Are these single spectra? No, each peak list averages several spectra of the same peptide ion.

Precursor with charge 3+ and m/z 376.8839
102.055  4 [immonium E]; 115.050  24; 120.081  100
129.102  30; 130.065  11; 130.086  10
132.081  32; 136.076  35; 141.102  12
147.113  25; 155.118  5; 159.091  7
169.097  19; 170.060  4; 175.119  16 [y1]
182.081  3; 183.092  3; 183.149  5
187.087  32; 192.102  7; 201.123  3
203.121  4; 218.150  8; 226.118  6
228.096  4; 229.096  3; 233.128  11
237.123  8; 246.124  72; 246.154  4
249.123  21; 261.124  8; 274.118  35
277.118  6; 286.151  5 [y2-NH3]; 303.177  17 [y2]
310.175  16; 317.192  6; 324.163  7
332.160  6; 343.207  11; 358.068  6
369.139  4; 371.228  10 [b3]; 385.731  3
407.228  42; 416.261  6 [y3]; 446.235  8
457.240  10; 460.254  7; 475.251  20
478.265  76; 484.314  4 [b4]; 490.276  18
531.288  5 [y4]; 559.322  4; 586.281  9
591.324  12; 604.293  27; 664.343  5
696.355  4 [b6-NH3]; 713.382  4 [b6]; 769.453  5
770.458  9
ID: KELLNDLQR, probable
PTMs: none; Formula: C48H85N15O16; Bond coverage: 6 of 8; Protein: Chromosome partition protein MukB (mukB, P22523); Location: 1032-1040; Taxon: Escherichia coli

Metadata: The biological material was derived from Escherichia coli. Tandem mass spectra were obtained by HCD.